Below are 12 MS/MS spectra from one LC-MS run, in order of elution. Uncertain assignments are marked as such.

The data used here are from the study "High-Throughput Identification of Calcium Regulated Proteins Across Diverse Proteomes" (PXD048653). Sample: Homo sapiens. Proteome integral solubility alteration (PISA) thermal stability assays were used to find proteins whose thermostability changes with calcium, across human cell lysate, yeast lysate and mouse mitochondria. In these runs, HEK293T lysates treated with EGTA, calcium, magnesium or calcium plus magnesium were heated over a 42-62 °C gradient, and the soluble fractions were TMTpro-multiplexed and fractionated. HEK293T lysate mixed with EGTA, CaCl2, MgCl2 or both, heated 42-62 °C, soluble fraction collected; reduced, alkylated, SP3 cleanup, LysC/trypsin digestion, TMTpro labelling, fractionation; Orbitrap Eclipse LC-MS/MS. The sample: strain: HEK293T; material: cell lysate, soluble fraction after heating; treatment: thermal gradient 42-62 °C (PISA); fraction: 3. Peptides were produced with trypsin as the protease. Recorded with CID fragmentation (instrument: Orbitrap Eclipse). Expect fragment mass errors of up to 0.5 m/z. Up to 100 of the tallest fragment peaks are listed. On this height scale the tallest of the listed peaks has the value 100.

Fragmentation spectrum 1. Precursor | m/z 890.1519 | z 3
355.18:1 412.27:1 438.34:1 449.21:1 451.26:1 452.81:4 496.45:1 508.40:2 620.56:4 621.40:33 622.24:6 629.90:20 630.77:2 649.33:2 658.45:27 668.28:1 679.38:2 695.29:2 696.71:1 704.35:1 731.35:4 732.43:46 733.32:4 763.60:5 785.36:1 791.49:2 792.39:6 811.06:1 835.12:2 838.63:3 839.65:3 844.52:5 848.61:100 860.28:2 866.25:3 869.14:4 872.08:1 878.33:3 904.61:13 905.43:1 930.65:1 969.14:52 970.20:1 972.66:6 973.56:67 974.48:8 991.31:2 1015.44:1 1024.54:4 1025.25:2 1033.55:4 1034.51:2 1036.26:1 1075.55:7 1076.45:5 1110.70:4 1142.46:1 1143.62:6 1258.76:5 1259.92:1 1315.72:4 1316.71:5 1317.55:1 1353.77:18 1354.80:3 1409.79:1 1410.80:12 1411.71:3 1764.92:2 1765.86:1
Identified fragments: {"621.40": "y_3 +P(+15.99)GK(+304.21)", "904.61": "y_6 +P(+15.99)GL", "452.81": "y_6++", "1258.76": "y_10", "629.90": "y_10++", "1315.72": "y_11 +G", "658.45": "y_11++", "763.60": "y_13++ +PI", "848.61": "y_15++ +P(+15.99)G", "969.14": "y_18++ +P(+15.99)GA", "1110.70": "y_21++ +P(+15.99)GI", "732.43": "b_5", "973.56": "b_8 +P(+15.99)GA", "1353.77": "b_12", "1410.80": "b_13 +G", "1764.92": "b_17", "1024.54": "b_20++ +P(+15.99)GL", "649.33": "y_11-H2O++", "622.24": "y_3 isotope", "733.32": "b_5 isotope", "905.43": "y_6 isotope", "974.48": "b_8 isotope", "1259.92": "y_10 isotope", "1354.80": "b_12 isotope", "1411.71": "b_13 isotope", "1765.86": "b_17 isotope"}
Top hit: (+304.21)-GSP(+15.99)GIP(+15.99)GAP(+15.99)GPIGPP(+15.99)GSP(+15.99)GLP(+15.99)GK(+304.21) (65%)

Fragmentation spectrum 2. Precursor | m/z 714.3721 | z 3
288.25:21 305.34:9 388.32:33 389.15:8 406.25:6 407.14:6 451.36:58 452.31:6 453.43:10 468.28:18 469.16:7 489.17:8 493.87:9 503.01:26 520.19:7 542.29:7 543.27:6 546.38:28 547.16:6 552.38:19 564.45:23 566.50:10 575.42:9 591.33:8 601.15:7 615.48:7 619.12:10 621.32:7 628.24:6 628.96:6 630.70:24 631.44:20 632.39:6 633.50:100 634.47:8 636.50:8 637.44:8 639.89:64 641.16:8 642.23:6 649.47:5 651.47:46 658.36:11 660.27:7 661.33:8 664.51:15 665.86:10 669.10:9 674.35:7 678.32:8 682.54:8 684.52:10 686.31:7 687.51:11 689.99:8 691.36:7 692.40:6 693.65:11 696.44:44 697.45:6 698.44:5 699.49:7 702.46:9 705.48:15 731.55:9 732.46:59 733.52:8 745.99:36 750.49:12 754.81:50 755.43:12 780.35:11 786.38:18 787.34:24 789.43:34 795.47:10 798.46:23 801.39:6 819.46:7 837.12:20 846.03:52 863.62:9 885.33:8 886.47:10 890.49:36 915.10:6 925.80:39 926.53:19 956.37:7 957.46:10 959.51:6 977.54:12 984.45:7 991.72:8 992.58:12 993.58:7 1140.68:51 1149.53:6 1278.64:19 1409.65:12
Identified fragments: no assignments
Top hit: not identified

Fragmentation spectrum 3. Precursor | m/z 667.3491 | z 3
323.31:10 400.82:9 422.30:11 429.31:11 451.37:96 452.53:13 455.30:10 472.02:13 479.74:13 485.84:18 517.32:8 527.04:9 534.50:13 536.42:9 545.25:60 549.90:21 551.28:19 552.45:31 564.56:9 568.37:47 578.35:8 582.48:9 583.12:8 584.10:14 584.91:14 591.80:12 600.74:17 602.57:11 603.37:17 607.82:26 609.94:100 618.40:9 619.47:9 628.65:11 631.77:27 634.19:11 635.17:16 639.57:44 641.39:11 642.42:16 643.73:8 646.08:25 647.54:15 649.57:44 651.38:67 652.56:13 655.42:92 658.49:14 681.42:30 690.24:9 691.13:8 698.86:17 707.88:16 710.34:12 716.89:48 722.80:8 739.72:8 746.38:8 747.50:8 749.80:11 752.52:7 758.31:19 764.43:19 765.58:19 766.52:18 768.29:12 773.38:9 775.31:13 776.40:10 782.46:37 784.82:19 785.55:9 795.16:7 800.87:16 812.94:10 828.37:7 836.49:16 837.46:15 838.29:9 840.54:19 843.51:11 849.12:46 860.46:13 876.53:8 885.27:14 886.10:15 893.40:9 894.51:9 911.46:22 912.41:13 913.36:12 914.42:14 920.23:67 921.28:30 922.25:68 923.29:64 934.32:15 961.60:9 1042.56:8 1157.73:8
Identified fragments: {"451.37": "y_1 +K(+304.21)", "552.45": "y_2 +T", "639.57": "y_3 +S", "843.51": "y_5 +GM(+15.99)", "545.25": "y_7++ +MD", "609.94": "y_8++ +E", "716.89": "y_10++ +LT", "773.38": "y_11++ +I", "455.30": "b_4", "568.37": "b_5 +I", "782.46": "b_7 +LT", "911.46": "b_8 +E", "1042.56": "b_9 +M", "1157.73": "b_10 +D", "607.82": "b_11++ +G", "828.37": "y_12-H2O++", "681.42": "b_6 or b_12++", "452.53": "y_1 isotope", "912.41": "b_8 isotope"}
Top hit: VINQILTEMDGM(+15.99)STK(+304.21) (99%)
Bond coverage: 10 of 14

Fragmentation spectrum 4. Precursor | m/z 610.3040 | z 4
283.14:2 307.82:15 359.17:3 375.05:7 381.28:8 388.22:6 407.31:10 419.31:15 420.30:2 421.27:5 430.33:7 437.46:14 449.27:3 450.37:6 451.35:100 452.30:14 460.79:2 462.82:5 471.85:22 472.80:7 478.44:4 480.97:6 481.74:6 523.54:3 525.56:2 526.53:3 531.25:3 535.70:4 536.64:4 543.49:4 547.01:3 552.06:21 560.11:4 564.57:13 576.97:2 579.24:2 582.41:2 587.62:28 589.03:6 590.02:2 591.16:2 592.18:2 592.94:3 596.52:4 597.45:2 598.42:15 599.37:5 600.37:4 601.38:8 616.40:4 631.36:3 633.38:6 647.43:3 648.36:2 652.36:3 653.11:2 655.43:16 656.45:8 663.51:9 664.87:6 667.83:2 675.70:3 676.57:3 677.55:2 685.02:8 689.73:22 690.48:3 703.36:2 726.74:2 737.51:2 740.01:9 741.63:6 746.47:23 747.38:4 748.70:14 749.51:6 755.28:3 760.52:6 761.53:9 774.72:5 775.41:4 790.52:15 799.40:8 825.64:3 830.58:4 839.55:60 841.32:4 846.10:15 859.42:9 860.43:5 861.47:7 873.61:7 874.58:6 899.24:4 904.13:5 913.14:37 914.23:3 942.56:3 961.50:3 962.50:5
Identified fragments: {"451.35": "y_1 +K(+304.21)", "307.82": "y_2++ +Y", "761.53": "y_3 +F", "381.28": "y_3++", "685.02": "y_8++", "790.52": "y_10++ +T(-18.01)Q", "419.31": "b_1 +(+304.21)-N", "631.36": "b_3 +PD", "859.42": "b_5 +DI", "942.56": "b_6 +T(-18.01)", "839.55": "b_12++", "913.14": "b_13++ +F", "740.01": "y_9-H2O++", "746.47": "b_4 or b_10++", "420.30": "b_1 isotope", "452.30": "y_1 isotope", "860.43": "b_5 isotope"}
Top hit: (+304.21)-NPDDIT(-18.01)QEEYGEFYK(+304.21) (60%); else (+304.21)-NPDD(-18.01)ITQEEYGEFYK(+304.21) (20%)

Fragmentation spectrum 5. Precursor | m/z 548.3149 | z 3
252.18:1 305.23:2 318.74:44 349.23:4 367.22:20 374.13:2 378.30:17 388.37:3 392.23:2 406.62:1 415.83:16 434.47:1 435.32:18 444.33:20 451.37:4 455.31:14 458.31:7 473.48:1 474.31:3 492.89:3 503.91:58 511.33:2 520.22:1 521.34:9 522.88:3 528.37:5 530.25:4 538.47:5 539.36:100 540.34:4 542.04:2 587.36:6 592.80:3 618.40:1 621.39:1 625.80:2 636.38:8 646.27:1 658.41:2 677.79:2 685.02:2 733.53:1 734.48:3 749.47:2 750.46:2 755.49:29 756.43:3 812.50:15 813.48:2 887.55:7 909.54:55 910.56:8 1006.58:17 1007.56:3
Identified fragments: {"458.31": "y_4", "587.36": "y_5 +E", "658.41": "y_6 +A", "755.49": "y_7 +P", "378.30": "y_7++", "812.50": "y_8 +G", "909.54": "y_9 +P", "455.31": "y_9++", "1006.58": "y_10 +P", "503.91": "y_10++", "392.23": "b_1 +(+304.21)-S", "539.36": "b_2 +F", "636.38": "b_3 +P", "318.74": "b_3++", "367.22": "b_4++ +P", "415.83": "b_5++ +P", "887.55": "b_6 +G", "444.33": "b_6++", "492.89": "b_7++ +P", "528.37": "b_8++ +A", "592.80": "b_9++ +E", "734.48": "b_12++ +GLL", "521.34": "b_2-H2O", "435.32": "b_6-H2O++", "511.33": "a_2", "540.34": "b_2 isotope", "756.43": "y_7 isotope", "813.48": "y_8 isotope", "910.56": "y_9 isotope", "1007.56": "y_10 isotope"}
Top hit: (+304.21)-SFPPPGPAEGLLR at M+1 (99%)
Bond coverage: 10 of 12

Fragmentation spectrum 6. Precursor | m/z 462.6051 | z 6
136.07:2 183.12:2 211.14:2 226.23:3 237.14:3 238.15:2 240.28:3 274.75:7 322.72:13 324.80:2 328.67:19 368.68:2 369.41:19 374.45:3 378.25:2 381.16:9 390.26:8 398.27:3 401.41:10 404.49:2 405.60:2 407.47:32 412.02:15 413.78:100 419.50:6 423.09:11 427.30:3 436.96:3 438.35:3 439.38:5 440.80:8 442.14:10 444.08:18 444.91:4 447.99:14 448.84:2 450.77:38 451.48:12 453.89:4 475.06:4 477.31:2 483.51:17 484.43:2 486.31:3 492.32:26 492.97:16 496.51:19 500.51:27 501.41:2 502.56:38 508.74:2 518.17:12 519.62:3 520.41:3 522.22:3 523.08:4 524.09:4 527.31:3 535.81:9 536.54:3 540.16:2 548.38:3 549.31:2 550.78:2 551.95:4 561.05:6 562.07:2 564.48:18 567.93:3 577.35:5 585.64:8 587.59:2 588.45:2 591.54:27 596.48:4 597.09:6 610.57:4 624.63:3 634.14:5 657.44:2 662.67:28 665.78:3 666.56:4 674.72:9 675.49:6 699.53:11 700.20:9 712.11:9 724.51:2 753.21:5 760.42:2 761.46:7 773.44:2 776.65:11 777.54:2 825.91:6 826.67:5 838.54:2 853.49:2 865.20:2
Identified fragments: {"390.26": "y_3 +TNR", "527.31": "y_4 +H", "492.32": "y_8++", "407.47": "y_10+++ +VH", "674.72": "y_11++ +E", "502.56": "y_13+++ +GV", "591.54": "y_16+++ +AT(-18.01)L", "369.41": "b_1++ +(+304.21)-K(+304.21)", "450.77": "b_2++ +Y", "500.51": "b_3++ +V", "535.81": "b_4++ +A", "662.67": "b_7++ +T(-18.01)LG", "712.11": "b_8++ +V", "776.65": "b_9++ +E"}
Top hit: (+304.21)-K(+304.21)YVAT(-18.01)LGVEVHPLVFHTNR (90%)
Bond coverage: 11 of 18

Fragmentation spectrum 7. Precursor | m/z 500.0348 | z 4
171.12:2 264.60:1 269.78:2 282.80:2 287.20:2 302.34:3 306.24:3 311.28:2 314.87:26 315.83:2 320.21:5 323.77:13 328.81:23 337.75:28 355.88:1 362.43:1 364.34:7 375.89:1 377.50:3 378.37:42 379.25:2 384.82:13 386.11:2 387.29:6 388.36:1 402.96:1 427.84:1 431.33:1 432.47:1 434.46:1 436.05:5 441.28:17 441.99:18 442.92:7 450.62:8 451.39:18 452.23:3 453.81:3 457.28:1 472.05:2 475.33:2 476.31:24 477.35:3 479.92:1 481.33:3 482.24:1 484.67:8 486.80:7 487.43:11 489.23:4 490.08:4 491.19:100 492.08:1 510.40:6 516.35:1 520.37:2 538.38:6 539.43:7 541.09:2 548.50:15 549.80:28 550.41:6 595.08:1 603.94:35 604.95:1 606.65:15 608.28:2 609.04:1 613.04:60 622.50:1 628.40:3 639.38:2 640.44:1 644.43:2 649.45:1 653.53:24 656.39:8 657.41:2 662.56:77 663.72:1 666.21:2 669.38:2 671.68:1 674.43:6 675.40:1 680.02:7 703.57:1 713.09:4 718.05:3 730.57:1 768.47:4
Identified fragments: {"451.39": "y_1 +K(+304.21)", "538.38": "y_2 +S", "613.04": "y_8++", "662.56": "y_9++ +V", "713.09": "y_10++ +T", "476.31": "b_2 +(+304.21)-GN", "674.43": "b_4 +PT", "337.75": "b_4++", "549.80": "b_8++", "606.65": "b_9++ +L", "768.47": "y_4-H2O", "548.50": "y_7-H2O++", "603.94": "y_8-H2O++", "653.53": "y_9-H2O++", "656.39": "b_4-H2O", "452.23": "y_1 isotope", "477.35": "b_2 isotope", "675.40": "b_4 isotope"}
Top hit: (+304.21)-GNPTVE(-18.01)VDLFTSK(+304.21) (50%); else (+304.21)-GNPTVEVD(-18.01)LFTSK(+304.21) (20%); else (+304.21)-GNPT(-18.01)VEVDLFTSK(+304.21) (15%)

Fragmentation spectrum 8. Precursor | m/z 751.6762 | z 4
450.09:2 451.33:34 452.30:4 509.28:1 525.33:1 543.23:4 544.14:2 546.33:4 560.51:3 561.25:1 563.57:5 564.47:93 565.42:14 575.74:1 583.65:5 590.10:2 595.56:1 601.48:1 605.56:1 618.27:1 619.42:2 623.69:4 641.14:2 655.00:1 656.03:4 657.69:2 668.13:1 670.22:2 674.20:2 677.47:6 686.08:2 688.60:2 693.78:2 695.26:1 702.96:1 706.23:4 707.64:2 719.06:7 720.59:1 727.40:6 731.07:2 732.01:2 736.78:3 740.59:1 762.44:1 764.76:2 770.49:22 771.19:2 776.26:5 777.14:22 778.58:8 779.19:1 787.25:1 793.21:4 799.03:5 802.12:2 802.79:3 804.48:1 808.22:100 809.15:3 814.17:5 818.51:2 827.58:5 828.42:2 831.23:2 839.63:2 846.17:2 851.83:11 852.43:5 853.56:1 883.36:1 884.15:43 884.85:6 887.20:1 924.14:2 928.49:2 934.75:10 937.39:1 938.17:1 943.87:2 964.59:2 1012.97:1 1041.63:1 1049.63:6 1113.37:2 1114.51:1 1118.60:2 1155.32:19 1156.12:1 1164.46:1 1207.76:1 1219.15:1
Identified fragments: {"451.33": "y_1 +K(+304.21)", "564.47": "y_2 +L", "778.58": "y_4 +TI", "727.40": "b_8++", "777.14": "b_9++ +V", "827.58": "b_10++ +T", "884.15": "b_11++ +I", "934.75": "b_12++ +T", "1049.63": "b_14++ +N(+0.98)D", "770.49": "y_17-H2O+++", "1155.32": "b_17-H2O++ or y_17-H2O++", "452.30": "y_1 isotope", "565.42": "y_2 isotope"}
Top hit: (+304.21)-MIQDGK(+304.21)GDVTITN(+0.98)DGATILK(+304.21) (90%)
Bond coverage: 9 of 19

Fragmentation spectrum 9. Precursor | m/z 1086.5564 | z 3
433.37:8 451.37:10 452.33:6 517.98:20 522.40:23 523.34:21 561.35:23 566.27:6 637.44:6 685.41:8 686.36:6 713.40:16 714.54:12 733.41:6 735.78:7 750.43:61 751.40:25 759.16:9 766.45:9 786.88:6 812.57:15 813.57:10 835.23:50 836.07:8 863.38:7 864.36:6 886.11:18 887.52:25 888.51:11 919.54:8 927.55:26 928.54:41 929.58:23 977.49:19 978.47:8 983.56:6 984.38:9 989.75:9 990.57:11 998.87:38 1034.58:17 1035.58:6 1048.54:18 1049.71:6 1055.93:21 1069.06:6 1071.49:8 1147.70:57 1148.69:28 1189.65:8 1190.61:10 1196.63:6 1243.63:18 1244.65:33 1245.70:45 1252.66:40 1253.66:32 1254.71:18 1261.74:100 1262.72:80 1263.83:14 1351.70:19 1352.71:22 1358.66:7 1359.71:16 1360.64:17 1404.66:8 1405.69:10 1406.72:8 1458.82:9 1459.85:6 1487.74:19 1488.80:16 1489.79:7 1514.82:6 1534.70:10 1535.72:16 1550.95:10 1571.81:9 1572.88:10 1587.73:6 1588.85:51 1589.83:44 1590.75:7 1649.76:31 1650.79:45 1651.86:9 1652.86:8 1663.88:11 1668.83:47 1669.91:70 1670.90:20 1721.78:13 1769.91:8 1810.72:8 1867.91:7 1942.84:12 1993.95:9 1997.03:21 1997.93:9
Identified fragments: {"750.43": "y_6", "1196.63": "y_10", "1253.66": "y_11 +G", "1352.71": "y_12 +V", "1572.88": "y_14 +GY", "786.88": "y_14++", "1669.91": "y_15 +P", "835.23": "y_15++", "886.11": "y_16++ +T", "1997.03": "y_18 +PE", "998.87": "y_18++", "1055.93": "y_19++ +N", "433.37": "b_1 +(+304.21)-Q", "561.35": "b_2 +Q", "887.52": "b_5 +PTQ", "1034.58": "b_6 +F", "517.98": "b_6++", "1147.70": "b_7 +I", "1261.74": "b_8 +N", "1358.66": "b_9 +P", "1487.74": "b_10 +E", "1588.85": "b_11 +T", "1360.64": "b_22++", "522.40": "y_4-NH3", "733.41": "y_6-NH3", "1243.63": "b_8-H2O", "1244.65": "b_8-NH3", "1571.81": "b_11-NH3", "1245.70": "b_20-H2O++", "751.40": "y_6 isotope", "888.51": "b_5 isotope", "1035.58": "b_6 isotope", "1148.69": "b_7 isotope", "1262.72": "b_8 isotope", "1488.80": "b_10 isotope", "1589.83": "b_11 isotope", "1670.90": "y_15 isotope", "1997.93": "y_18 isotope"}
Top hit: (+304.21)-QQPTQFINPETPGYVGFAN(+0.98)LPNQVHR (40%); else (+304.21)-QQPTQFINPETPGYVGFANLPNQ(+0.98)VHR (15%); else (+304.21)-QQPTQFINPETPGYVGFANLPN(+0.98)QVHR (10%)

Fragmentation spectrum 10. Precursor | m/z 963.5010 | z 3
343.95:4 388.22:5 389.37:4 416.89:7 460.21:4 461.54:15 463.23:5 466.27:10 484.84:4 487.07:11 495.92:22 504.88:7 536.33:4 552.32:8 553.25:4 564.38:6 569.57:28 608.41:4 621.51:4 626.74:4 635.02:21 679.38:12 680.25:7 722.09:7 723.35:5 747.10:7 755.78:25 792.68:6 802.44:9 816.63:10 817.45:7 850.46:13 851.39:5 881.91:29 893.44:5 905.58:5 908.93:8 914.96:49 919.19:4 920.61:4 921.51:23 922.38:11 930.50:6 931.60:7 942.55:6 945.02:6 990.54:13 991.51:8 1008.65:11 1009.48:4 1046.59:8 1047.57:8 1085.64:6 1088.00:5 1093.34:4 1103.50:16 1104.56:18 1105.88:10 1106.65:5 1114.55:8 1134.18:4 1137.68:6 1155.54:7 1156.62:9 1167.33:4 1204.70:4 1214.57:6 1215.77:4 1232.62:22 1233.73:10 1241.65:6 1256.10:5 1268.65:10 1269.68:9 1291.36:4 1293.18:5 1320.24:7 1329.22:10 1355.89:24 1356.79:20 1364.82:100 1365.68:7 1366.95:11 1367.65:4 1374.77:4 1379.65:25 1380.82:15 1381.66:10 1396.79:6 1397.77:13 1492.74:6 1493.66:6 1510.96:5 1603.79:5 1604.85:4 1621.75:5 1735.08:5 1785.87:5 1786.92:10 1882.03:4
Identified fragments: {"679.38": "y_3 +K(+304.21)VE", "816.63": "y_4 +H", "931.60": "y_5 +D", "466.27": "y_5++", "1046.59": "y_6 +D", "1103.50": "y_7 +G", "552.32": "y_7++", "1232.62": "y_8 +E", "1379.65": "y_9 +F", "1492.74": "y_10 +L", "463.23": "b_2 +(+304.21)-GT", "564.38": "b_3 +T", "850.46": "b_6 +GTQ", "921.51": "b_7 +A", "1008.65": "b_8 +S", "1155.54": "b_9 +F", "1268.65": "b_10 +L", "635.02": "b_10++", "1396.79": "b_11 +Q", "755.78": "b_12++ +L", "1785.87": "b_14 +FE", "1105.88": "b_18++", "914.96": "b_20+++ +K(+304.21)V", "1085.64": "y_7-H2O", "1214.57": "y_8-H2O", "1603.79": "y_11-NH3", "990.54": "b_8-H2O", "1137.68": "b_9-H2O", "536.33": "a_3", "680.25": "y_3 isotope", "817.45": "y_4 isotope", "851.39": "b_6 isotope", "922.38": "b_7 isotope", "1009.48": "b_8 isotope", "1233.73": "y_8 isotope", "1269.68": "b_10 isotope", "1380.82": "y_9 isotope", "1493.66": "y_10 isotope", "1604.85": "y_11-NH3 isotope"}
Top hit: (+304.21)-GTTGTQASFLQLFEGDDHK(+304.21)VE (99%)
Bond coverage: 16 of 20

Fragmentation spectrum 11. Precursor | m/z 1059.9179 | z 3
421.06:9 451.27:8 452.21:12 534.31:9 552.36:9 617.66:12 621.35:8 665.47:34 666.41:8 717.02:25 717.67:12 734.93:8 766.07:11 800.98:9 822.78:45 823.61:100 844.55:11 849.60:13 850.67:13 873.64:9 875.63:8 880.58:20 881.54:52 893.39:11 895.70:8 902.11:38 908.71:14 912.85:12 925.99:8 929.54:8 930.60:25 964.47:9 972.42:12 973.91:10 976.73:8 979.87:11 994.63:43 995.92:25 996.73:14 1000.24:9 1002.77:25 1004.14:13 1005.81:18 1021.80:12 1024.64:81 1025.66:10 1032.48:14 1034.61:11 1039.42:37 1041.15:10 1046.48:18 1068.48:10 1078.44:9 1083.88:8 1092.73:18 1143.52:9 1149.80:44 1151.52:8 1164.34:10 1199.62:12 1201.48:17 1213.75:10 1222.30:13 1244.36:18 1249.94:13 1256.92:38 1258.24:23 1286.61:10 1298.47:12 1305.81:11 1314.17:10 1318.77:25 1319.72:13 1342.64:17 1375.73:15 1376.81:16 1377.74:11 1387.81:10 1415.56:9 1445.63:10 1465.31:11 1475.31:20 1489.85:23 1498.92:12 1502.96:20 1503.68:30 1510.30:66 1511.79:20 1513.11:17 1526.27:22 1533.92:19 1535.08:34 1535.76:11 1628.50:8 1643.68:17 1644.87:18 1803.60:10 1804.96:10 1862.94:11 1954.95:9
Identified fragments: {"451.27": "y_1 +K(+304.21)", "552.36": "y_2 +T", "665.47": "y_3 +I", "881.54": "y_5 +TD", "994.63": "y_6 +L", "1318.77": "y_9 +PNI", "1533.92": "y_12 +GTG", "873.64": "y_14++ +PD", "1068.48": "b_3 +(+304.21)-K(+304.21)IW(+31.99)", "717.02": "b_6++ +C(+57.02)FG", "930.60": "b_11++", "1092.73": "b_14++ +PNI", "1199.62": "b_16++ +LT", "1256.92": "b_17++ +D", "1314.17": "b_18++ +I", "976.73": "y_6-H2O", "1511.79": "b_7-H2O", "822.78": "a_2 or b_8++", "902.11": "y_15++ or b_10++", "1375.73": "y_10 or b_5", "666.41": "y_3 isotope", "1319.72": "y_9 isotope"}
Top hit: (+304.21)-K(+304.21)IW(+31.99)C(+57.02)FGPDGTGPNILTDITK(+304.21) (85%)
Bond coverage: 10 of 19

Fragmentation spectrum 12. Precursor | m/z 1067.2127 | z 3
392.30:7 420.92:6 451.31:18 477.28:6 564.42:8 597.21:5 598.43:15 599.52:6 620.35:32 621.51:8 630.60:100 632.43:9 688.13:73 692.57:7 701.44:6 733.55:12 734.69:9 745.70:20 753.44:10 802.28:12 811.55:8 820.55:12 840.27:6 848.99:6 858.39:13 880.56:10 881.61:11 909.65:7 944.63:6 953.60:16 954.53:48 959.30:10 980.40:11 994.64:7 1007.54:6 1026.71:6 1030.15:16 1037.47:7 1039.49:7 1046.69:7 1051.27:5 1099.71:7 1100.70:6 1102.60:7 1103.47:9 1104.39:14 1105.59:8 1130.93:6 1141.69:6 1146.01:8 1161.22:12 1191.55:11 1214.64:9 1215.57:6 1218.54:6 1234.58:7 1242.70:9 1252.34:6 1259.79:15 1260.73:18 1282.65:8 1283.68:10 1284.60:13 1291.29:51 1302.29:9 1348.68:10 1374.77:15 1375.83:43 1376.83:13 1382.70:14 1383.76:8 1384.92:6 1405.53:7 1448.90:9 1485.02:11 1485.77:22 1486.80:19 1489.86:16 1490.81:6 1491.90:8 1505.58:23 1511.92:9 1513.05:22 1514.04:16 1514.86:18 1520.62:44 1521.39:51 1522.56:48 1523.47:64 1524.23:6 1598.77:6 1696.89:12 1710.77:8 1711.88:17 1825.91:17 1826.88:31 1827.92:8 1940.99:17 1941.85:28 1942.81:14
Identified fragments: {"451.31": "y_1 +K(+304.21)", "598.43": "y_2 +F", "811.55": "y_4 +NV", "1259.79": "y_7 +YRE", "630.60": "y_7++", "1374.77": "y_8 +D", "688.13": "y_8++", "1489.86": "y_9 +N(+0.98)", "802.28": "y_10++ +L", "909.65": "y_12++ +TN", "959.30": "y_13++ +V", "1103.47": "y_15++ +C(+57.02)E", "1234.58": "y_17++ +FN", "392.30": "b_1 +(+304.21)-S", "620.35": "b_3 +LD", "880.56": "b_5 +LF", "994.64": "b_6 +N", "1283.68": "b_8 +C(+57.02)E", "1382.70": "b_9 +V", "1710.77": "b_12 +TNL", "1825.91": "b_13 +N(+0.98)", "1940.99": "b_14 +D", "1252.34": "b_18++", "1242.70": "y_7-NH3", "477.28": "a_2", "733.55": "b_10-H2O++ or b_4", "599.52": "y_2 isotope", "621.51": "b_3 isotope", "1383.76": "b_9 isotope", "1490.81": "y_9 isotope"}
Top hit: (+304.21)-SLDLFNC(+57.02)EVTNLN(+0.98)DYRENVFK(+304.21) (95%)
Bond coverage: 15 of 20